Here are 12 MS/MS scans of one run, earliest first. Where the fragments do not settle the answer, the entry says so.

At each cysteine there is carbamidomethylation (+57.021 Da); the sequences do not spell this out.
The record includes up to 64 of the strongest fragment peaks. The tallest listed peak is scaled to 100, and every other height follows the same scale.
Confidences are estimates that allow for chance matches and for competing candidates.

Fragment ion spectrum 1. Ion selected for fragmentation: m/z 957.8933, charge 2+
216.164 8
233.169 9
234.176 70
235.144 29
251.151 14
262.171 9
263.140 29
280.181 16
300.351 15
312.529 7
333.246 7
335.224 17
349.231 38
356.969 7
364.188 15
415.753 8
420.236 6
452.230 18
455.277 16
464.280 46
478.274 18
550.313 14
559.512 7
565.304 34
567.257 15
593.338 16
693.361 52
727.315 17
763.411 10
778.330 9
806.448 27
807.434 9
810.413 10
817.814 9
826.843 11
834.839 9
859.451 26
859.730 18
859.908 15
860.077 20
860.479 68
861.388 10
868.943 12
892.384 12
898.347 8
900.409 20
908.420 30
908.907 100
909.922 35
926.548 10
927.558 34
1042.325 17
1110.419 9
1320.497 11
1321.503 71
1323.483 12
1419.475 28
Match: YVTK[Label:2H(4)]PNS[Phospho]DDEDDGDEK[Label:2H(4)]
Conf.: fairly high
Other candidates: none close
Peak labels: 235.144 a2 | 262.171 y2-H2O | 263.140 b2 | 280.181 y2 | 333.246 int VTK[Label:2H(4)] | 364.188 b3 | 452.230 y4 | 567.257 y5 | 727.315 y13-H3PO4++ | 817.814 y14-H2O++ | 908.907 parent-H3PO4++ | 1321.503 y12-H3PO4 | 1419.475 y12

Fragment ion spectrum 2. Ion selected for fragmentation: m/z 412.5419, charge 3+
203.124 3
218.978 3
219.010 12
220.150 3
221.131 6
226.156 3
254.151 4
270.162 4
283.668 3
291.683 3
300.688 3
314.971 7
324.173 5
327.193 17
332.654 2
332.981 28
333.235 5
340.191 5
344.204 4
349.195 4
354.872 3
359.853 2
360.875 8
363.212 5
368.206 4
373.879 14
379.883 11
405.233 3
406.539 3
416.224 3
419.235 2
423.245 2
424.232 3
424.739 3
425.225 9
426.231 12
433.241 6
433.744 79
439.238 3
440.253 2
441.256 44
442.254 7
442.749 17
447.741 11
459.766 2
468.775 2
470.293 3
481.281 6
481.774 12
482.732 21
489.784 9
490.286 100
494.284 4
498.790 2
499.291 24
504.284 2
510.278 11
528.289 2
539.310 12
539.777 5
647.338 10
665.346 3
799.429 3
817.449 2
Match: GTLGR[Label:13C(6)]HS[Phospho]PYR[Label:13C(6)]
Conf.: high
Other candidates: none close
Peak labels: 220.150 int GR[Label:13C(6)] | 221.131 y3++ | 254.151 b3-H2O | 324.173 y5-H3PO4++ | 333.235 int LGR[Label:13C(6)] | 344.204 y2 | 349.195 b7-H3PO4++ | 359.853 y8+++ | 379.883 parent-H3PO4+++ | 405.233 y6-H3PO4++ | 406.539 parent-H2O+++ | 423.245 y3-H2O | 424.232 y3-NH3 | 433.744 y7-H3PO4++ | 441.256 y3 | 470.293 int LGR[Label:13C(6)]H | 482.732 y7++ | 490.286 y8-H3PO4++ | 510.278 y4-H3PO4 | 647.338 y5-H3PO4

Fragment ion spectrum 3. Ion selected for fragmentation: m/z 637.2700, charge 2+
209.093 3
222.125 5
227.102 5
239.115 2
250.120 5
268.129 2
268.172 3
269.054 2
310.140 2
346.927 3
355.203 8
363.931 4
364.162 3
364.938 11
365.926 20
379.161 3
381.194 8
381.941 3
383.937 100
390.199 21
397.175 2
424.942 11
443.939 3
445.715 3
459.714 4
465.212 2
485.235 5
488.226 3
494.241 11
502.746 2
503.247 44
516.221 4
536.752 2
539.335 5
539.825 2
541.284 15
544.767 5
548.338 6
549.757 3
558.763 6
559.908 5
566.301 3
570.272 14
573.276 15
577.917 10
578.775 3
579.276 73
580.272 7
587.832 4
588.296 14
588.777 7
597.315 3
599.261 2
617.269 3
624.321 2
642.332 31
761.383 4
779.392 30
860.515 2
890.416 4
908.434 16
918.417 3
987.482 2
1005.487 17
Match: ST[Phospho]PEHTWSSR[Label:13C(6)]
Conf.: fairly high
Other candidates: S[Phospho]TPEHTWSSR[Label:13C(6)] (very low)
Positional isomers that this scan does not fully resolve.
Peak labels, assuming the first: 268.129 b3-H3PO4 | 268.172 y2 | 269.054 b2 | 355.203 y3 | 364.162 int PEH | 381.194 y6-H2O++ | 390.199 y6++ | 397.175 b4-H3PO4 | 445.715 y7-H2O++ | 465.212 int PEHT | 494.241 y8-H2O++ | 503.247 y8++ | 541.284 y4 | 544.767 y9-H3PO4++ | 624.321 y5-H2O | 642.332 y5 | 761.383 y6-H2O | 779.392 y6 | 890.416 y7-H2O | 908.434 y7 | 987.482 y8-H2O | 1005.487 y8

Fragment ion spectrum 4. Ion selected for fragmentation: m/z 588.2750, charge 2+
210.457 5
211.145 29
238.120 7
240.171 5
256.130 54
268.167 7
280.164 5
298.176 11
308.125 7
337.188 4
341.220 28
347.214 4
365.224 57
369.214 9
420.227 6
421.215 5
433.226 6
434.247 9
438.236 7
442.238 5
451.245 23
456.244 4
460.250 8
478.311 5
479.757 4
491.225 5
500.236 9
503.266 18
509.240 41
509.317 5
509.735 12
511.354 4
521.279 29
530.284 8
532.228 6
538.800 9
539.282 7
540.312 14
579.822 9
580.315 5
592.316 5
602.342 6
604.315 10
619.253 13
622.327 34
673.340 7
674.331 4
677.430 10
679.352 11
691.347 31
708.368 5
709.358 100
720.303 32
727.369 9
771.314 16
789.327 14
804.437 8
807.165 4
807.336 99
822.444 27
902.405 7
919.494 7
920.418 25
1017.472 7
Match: TGPLSTSS[Phospho]PSR[Label:13C(6)]
Conf.: high
Other candidates: none close
Peak labels: 211.145 int PL | 238.120 b3-H2O | 256.130 b3 | 268.167 int GPL | 280.164 int PLS-H2O | 298.176 int PLS | 341.220 a4 | 347.214 y3-H2O | 365.224 y3 | 369.214 b4 | 434.247 y4-H3PO4 | 438.236 b5-H2O | 456.244 b5 | 460.250 y9-H3PO4++ | 500.236 y9-H2O++ | 509.240 y9++ | 521.279 y5-H3PO4 | 532.228 y4 | 539.282 parent-H3PO4++ | 619.253 y5 | 622.327 y6-H3PO4 | 709.358 y7-H3PO4 | 720.303 y6 | 789.327 y7-H2O | 807.336 y7 | 822.444 y8-H3PO4 | 902.405 y8-H2O | 919.494 y9-H3PO4 | 920.418 y8 | 1017.472 y9

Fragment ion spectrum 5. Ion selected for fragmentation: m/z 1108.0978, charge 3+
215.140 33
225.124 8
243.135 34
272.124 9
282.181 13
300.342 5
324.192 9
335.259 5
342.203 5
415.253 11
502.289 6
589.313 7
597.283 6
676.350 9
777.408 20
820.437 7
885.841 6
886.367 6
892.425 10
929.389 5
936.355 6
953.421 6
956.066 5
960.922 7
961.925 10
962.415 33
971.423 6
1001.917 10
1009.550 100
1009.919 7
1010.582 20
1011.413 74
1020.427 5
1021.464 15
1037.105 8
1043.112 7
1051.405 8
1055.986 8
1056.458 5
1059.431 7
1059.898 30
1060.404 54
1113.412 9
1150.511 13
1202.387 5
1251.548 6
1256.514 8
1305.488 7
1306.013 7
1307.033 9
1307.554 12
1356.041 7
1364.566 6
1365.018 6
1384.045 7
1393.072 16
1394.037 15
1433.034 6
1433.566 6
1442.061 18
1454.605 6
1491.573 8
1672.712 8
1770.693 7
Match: ELVGDTGSQEGDHEPS[Phospho]GS[Phospho]ETEEDTSSSPHR[Label:13C(6)]
Conf.: medium
Other candidates: ELVGDTGSQEGDHEPSGS[Phospho]ET[Phospho]EEDTSSSPHR[Label:13C(6)] (very low)
Positional isomers that this scan does not fully resolve.
Peak labels, assuming the first: 215.140 a2 | 225.124 b2-H2O | 243.135 b2 | 272.124 int VGD | 324.192 b3-H2O | 342.203 b3 | 415.253 y3 | 502.289 y4 | 589.313 y5 | 597.283 b6-H2O | 676.350 y6 | 777.408 y7 | 885.841 y16-H3PO4++ | 892.425 y8 | 1021.464 y9 | 1056.458 b11-NH3 | 1150.511 y10 | 1251.548 y11 | 1307.554 b13-H2O | 1356.041 y25-H3PO4++ | 1442.061 y27-H3PO4++ | 1454.605 b14 | 1491.573 y28-H3PO4++ | 1770.693 y16-H3PO4

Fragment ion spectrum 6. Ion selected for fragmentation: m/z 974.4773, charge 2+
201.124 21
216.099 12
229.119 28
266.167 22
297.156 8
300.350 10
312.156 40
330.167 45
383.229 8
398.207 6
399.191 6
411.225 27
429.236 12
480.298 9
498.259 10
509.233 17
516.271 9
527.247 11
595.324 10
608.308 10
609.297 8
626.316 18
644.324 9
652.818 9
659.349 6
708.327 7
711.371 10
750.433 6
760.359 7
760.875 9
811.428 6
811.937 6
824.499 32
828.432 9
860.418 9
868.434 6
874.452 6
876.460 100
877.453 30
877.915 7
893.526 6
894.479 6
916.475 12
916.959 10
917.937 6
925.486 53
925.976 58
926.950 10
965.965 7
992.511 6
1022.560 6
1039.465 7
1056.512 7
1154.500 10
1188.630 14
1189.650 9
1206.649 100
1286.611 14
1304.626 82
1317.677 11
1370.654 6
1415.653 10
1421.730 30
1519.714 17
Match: VETVSQPSES[Phospho]PK[Label:2H(4)]DTIDK[Label:2H(4)]
Conf.: high
Other candidates: none close
Peak labels: 201.124 a2 | 216.099 int SQ | 229.119 b2 | 266.167 y2 | 312.156 b3-H2O | 330.167 b3 | 411.225 b4-H2O | 429.236 b4 | 480.298 y4 | 498.259 b5-H2O | 516.271 b5 | 595.324 y5 | 626.316 b6-H2O | 644.324 b6 | 652.818 y11++ | 708.327 y12-NH3++ | 711.371 y13-H3PO4++ | 760.359 y13++ | 811.428 y15-H3PO4++ | 811.937 y15-H3PO4++ 13C | 824.499 y7 | 860.418 y15++ | 893.526 y8-H3PO4 | 925.486 parent-H3PO4++ | 965.965 parent-NH3++ | 1022.560 y9-H3PO4 | 1206.649 y11-H3PO4 | 1286.611 y11-H2O | 1304.626 y11 | 1415.653 y12-NH3 | 1421.730 y13-H3PO4 | 1519.714 y13

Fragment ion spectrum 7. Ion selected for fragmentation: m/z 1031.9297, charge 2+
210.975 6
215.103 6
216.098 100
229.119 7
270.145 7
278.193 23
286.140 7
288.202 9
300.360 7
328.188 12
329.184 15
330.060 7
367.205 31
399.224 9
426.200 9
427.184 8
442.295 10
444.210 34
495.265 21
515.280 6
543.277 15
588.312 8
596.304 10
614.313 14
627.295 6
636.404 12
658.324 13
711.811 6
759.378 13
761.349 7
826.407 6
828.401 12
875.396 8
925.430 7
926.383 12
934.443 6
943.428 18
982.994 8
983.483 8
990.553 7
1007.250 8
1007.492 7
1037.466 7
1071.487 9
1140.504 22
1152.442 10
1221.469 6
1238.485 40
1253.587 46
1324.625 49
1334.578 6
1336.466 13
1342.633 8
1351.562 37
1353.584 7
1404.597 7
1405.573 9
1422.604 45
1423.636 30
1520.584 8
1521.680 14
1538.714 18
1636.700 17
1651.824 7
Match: SQIDVALS[Phospho]QDS[Phospho]TYQGER[Label:13C(6)]
Conf.: high
Other candidates: none close
Peak labels: 215.103 int DV | 216.098 b2 | 229.119 int ID | 286.140 int DVA | 328.188 int IDV | 329.184 b3 | 367.205 y3 | 399.224 int IDVA | 426.200 b4-H2O | 427.184 b4-NH3 | 444.210 b4 | 495.265 y4 | 543.277 b5 | 596.304 b6-H2O | 614.313 b6 | 658.324 y5 | 711.811 y12-H3PO4++ | 759.378 y6 | 761.349 y13-H3PO4++ | 828.401 y7-H3PO4 | 875.396 y15-H3PO4++ | 926.383 y7 | 943.428 y8-H3PO4 | 1071.487 y9-H3PO4 | 1152.442 y9-NH3 | 1238.485 y10-H3PO4 | 1336.466 y10 | 1351.562 y11-H3PO4 | 1422.604 y12-H3PO4 | 1520.584 y12 | 1521.680 y13-H3PO4 | 1636.700 y14-H3PO4

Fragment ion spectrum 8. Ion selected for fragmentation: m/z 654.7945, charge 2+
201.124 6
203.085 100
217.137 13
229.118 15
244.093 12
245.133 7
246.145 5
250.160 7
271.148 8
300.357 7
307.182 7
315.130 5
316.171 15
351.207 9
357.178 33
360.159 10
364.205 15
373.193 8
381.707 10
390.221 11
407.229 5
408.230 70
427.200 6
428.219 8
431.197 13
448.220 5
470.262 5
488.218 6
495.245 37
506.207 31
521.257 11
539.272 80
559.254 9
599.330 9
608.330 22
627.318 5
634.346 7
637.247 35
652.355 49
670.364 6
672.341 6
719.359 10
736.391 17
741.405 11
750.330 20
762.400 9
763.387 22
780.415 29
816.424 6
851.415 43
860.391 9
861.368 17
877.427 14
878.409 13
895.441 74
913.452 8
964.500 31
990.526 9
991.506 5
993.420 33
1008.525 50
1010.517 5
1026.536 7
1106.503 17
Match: AMLDQLMGTS[Phospho]R[Label:13C(6)]
Conf.: fairly high
Other candidates: AMLDQLMGT[Phospho]SR[Label:13C(6)] (very low)
Positional isomers that this scan does not fully resolve.
Peak labels, assuming the first: 201.124 int LD-CO | 203.085 b2 | 217.137 int ML-CO | 229.118 int LD | 244.093 int DQ | 245.133 int ML | 250.160 y2-H3PO4 | 316.171 b3 | 351.207 y3-H3PO4 | 357.178 int LDQ | 360.159 int MLD | 373.193 int QLM | 408.230 y4-H3PO4 | 431.197 b4 | 448.220 y8-H3PO4++ | 470.262 int LDQL | 488.218 int MLDQ | 506.207 y4 | 539.272 y5-H3PO4 | 559.254 b5 | 637.247 y5 | 652.355 y6-H3PO4 | 672.341 b6 | 750.330 y6 | 780.415 y7-H3PO4 | 860.391 b8 | 861.368 y7-NH3 | 895.441 y8-H3PO4 | 993.420 y8 | 1008.525 y9-H3PO4 | 1106.503 y9

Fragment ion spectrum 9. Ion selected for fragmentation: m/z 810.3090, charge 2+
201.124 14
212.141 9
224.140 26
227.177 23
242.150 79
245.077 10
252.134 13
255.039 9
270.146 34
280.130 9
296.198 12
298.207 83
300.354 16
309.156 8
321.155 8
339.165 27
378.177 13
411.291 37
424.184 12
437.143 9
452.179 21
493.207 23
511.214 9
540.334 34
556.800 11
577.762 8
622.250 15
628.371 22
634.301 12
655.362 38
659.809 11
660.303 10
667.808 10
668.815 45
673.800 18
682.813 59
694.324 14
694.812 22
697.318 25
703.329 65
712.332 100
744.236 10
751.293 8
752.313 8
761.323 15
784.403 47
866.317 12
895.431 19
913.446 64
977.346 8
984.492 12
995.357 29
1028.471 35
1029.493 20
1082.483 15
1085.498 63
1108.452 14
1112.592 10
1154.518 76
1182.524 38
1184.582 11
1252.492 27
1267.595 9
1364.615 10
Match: S[Phospho]SLS[Phospho]GDEEDELFK[Label:2H(4)]
Conf.: medium
Other candidates: SS[Phospho]LS[Phospho]GDEEDELFK[Label:2H(4)] (very low)
Positional isomers that this scan does not fully resolve.
Peak labels, assuming the first: 255.039 b2 | 270.146 b3-H3PO4 | 298.207 y2 | 411.291 y3 | 437.143 b4-H3PO4 | 540.334 y4 | 577.762 y10-H3PO4++ | 634.301 y11-H3PO4++ | 655.362 y5 | 761.323 parent-H3PO4++ | 784.403 y6 | 895.431 y7-H2O | 913.446 y7 | 1028.471 y8 | 1085.498 y9 | 1154.518 y10-H3PO4 | 1252.492 y10 | 1267.595 y11-H3PO4

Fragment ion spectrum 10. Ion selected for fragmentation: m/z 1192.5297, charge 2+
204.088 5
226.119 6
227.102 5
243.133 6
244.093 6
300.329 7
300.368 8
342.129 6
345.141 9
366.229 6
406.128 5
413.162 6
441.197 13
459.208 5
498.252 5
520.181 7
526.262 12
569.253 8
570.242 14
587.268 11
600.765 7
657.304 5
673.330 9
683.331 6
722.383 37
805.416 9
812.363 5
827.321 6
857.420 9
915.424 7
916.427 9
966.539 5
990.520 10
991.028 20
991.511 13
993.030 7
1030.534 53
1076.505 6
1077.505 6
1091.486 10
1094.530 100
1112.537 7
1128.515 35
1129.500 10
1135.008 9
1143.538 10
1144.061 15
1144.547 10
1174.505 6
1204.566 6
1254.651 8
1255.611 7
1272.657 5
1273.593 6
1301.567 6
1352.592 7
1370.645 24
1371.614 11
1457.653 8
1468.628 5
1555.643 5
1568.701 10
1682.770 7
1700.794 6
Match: QDTLELESPS[Phospho]LTST[Phospho]PVCSQK[Label:2H(4)]
Conf.: medium
Other candidates: QDTLELESPS[Phospho]LTS[Phospho]TPVCSQK[Label:2H(4)] (very low)
Positional isomers that this scan does not fully resolve.
Peak labels, assuming the first: 244.093 b2 | 345.141 b3 | 366.229 y3 | 441.197 b4-NH3 | 459.208 int DTLE | 526.262 y4 | 569.253 b5-H2O | 570.242 b5-NH3 | 587.268 b5 | 683.331 b6-NH3 | 722.383 y6 | 805.416 y7-H3PO4 | 812.363 b7-NH3 | 916.427 b8 | 1091.486 y9 | 1143.538 parent-H3PO4++ | 1204.566 y10 | 1273.593 y11-H3PO4 | 1370.645 y12-H3PO4 | 1457.653 y13-H3PO4 | 1468.628 y12 | 1555.643 y13

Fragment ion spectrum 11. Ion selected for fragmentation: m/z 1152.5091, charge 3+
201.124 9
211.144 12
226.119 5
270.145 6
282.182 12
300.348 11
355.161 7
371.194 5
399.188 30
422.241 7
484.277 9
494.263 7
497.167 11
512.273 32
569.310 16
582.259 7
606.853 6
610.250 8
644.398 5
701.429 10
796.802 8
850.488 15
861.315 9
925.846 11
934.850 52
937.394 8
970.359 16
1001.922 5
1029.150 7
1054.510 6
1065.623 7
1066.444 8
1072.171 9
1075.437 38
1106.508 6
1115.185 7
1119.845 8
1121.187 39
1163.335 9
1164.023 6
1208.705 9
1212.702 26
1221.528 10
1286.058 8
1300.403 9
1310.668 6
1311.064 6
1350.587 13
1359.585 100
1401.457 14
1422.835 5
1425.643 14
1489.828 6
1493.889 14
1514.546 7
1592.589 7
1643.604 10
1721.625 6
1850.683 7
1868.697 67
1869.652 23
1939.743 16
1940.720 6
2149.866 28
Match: SIS[Phospho]EIKPPNLFPLAPQEITHCHDEDDDEE
Conf.: fairly high
Other candidates: S[Phospho]ISEIKPPNLFPLAPQEITHCHDEDDDEE (very low)
Positional isomers that this scan does not fully resolve.
Peak labels, assuming the first: 201.124 b2 | 211.144 int PL | 226.119 int PQ | 270.145 b3-H3PO4 | 282.182 int PLA | 355.161 int PQE | 371.194 int QEI | 399.188 b4-H3PO4 | 422.241 int PPNL | 497.167 b4 | 512.273 b5-H3PO4 | 569.310 int PPNLF | 582.259 a5 | 610.250 b5 | 925.846 y15-H2O++ | 934.850 y15++ | 970.359 y16++ | 1066.444 y18-H2O++ | 1075.437 y18++ | 1119.845 parent-H3PO4+++ | 1163.335 y9 | 1300.403 y10 | 1311.064 y22++ | 1350.587 y23-H2O++ | 1359.585 y23++ | 1401.457 y11 | 1489.828 b14-H3PO4 | 1514.546 y12 | 1643.604 y13 | 1850.683 y15-H2O | 1868.697 y15 | 1939.743 y16 | 2149.866 y18

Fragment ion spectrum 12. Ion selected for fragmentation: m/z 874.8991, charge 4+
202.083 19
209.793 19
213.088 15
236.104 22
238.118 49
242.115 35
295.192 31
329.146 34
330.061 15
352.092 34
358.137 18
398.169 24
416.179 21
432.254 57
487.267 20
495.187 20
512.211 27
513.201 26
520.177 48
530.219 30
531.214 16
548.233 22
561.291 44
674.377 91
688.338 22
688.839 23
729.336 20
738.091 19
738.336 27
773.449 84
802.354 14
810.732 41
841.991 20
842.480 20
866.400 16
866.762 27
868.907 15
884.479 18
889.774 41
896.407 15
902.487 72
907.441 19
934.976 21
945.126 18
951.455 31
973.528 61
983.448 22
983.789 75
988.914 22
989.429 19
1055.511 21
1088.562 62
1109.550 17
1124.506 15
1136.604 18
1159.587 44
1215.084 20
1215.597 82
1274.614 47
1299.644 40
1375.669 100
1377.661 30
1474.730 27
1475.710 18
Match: ATSSSNPSS[Phospho]PAPDWYK[Label:2H(4)]DFVTDADAEVLEHSGK[Label:2H(4)]
Conf.: fairly high
Other candidates: ATSSSNPS[Phospho]SPAPDWYK[Label:2H(4)]DFVTDADAEVLEHSGK[Label:2H(4)] (very low)
Positional isomers that this scan does not fully resolve.
Peak labels, assuming the first: 202.083 int SN | 213.088 int PD | 242.115 b3-H2O | 295.192 y3 | 329.146 b4-H2O | 352.092 int PSS[Phospho] | 416.179 b5-H2O | 432.254 y4 | 487.267 y9++ | 530.219 b6-H2O | 531.214 b6-NH3 | 548.233 b6 | 561.291 y5 | 674.377 y6 | 688.338 y13++ | 688.839 y13++ 13C | 773.449 y7 | 810.732 y21+++ | 866.762 y23+++ | 868.907 y16++ | 884.479 y8-H2O | 902.487 y8 | 934.976 y17++ | 973.528 y9 | 983.789 y26+++ | 1088.562 y10 | 1109.550 y19++ | 1159.587 y11 | 1215.597 y21++ | 1274.614 y12 | 1299.644 y23++ | 1375.669 y13 | 1377.661 y25-H3PO4++ | 1474.730 y14

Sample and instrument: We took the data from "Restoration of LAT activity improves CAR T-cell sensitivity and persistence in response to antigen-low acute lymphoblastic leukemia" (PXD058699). Organism of origin: Homo sapiens. The study asks why CD22BBz CAR T-cells respond poorly to antigen-low leukemia, using SILAC phosphoproteomics. CD22BBz CAR Jurkat cells were co-incubated for 15 minutes with NALM6 cells expressing wild-type or low CD22. Heavy and light CAR-Jurkat cells were mixed per replicate, with label-flip in two of four replicates. Sample details: strain: Jurkat (CD22BBz CAR clone) co-incubated with NALM6; material: cells; time: 15 min co-incubation; extract: phosphopeptides (TiO2 and Fe-NTA enrichment); fraction: high pH fraction 11. enzyme=trypsin. Fragmentation: HCD; instrument: Q Exactive HF-X.